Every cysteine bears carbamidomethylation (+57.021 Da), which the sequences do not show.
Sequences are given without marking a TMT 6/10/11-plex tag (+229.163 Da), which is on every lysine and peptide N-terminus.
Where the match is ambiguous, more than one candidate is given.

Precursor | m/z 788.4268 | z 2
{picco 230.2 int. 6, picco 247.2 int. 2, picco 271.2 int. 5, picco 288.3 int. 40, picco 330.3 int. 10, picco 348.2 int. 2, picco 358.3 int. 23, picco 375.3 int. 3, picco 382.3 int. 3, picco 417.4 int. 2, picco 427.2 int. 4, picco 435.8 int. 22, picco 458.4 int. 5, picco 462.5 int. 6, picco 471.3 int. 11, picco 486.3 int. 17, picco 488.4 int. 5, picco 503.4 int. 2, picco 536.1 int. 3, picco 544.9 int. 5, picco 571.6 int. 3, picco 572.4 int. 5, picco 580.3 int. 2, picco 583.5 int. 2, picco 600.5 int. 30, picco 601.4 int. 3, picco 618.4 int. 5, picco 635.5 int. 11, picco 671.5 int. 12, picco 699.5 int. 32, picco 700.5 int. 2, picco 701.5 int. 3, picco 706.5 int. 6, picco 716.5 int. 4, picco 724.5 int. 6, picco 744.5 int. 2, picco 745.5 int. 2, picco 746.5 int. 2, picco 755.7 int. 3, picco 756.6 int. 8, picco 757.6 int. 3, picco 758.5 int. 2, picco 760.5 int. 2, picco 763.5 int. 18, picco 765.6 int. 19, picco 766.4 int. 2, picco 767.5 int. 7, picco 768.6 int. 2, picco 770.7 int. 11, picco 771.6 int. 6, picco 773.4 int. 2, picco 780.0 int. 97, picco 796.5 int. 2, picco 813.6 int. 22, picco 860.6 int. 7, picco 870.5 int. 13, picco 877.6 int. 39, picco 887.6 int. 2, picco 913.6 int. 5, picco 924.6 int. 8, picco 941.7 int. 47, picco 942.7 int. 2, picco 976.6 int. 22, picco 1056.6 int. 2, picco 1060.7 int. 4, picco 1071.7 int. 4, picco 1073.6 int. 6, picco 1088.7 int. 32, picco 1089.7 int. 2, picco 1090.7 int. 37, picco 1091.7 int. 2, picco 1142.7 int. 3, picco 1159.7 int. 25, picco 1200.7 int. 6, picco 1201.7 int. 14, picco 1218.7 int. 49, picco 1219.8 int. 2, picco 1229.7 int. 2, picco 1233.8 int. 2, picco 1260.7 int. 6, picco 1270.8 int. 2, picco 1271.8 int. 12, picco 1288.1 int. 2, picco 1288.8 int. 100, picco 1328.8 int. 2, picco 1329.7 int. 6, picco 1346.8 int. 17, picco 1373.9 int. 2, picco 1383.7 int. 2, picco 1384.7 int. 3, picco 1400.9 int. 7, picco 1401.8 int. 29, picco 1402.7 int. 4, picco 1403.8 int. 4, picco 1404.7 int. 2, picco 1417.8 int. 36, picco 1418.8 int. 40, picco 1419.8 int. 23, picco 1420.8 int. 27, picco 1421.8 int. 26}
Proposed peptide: QQNVNGAFAELR
Certainty: confident
Could also be: none close
Mods: only the fixed ones | Elemental formula: C65[13C]4H111N20[15N]O21 | Error: +1.4 ppm | Share of listed intensity explained: 63% | Bond coverage: 11 of 11 | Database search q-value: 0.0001 | Measured neutral mass: 1574.839 Da | Order not shown by the fragments: none
Fragment annotation:
  288.3 y2+
  417.4 y3+
  488.4 y4+
  635.5 y5+
  706.5 y6+
  763.5 y7+
  382.3 y7++
  877.6 y8+
  976.6 y9+
  1090.7 y10+
  1218.7 y11+
  358.3 b1+
  486.3 b2+
  600.5 b3+
  699.5 b4+
  813.6 b5+
  870.5 b6+
  941.7 b7+
  1088.7 b8+
  1159.7 b9+
  1288.8 b10+
  1401.8 b11+
  271.2 y2-NH3+
  471.3 y4-NH3+
  618.4 y5-NH3+
  745.5 y7-H2O+
  860.6 y8-NH3+
  1073.6 y10-NH3+
  1200.7 y11-H2O+
  1201.7 y11-NH3+
  796.5 b5-NH3+
  924.6 b7-NH3+
  1071.7 b8-NH3+
  1142.7 b9-NH3+
  1270.8 b10-H2O+
  1271.8 b10-NH3+
  1384.7 b11-NH3+
  330.3 a1+
  458.4 a2+
  572.4 a3+
  671.5 a4+
  913.6 a7+
  1060.7 a8+
  1260.7 a10+
  601.4 b3+ M+1
  700.5 b4+ M+1
  942.7 b7+ M+1
  1089.7 b8+ M+1
  1091.7 y10+ M+1
  1219.8 y11+ M+1
  1402.7 b11+ M+1

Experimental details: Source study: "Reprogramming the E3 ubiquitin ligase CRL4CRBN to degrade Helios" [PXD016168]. Organism(s): Homo sapiens. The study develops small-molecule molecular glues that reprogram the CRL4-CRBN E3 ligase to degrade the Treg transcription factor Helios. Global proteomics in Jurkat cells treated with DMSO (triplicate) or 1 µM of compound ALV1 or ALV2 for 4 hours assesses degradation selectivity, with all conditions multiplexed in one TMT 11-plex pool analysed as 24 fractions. Recorded for this sample: run type: fraction series; strain: Jurkat; material: cells; health: T-cell acute lymphoblastic leukemia cell line; time: 4 hours; tmt channels: vehicle (DMSO) x3, ALV1 1 µM, ALV2 1 µM; fraction: 14. The digest was prepared with trypsin. Instrument: Orbitrap Fusion Lumos; fragmentation: CID. Fragment m/z values are accurate only to about 0.5.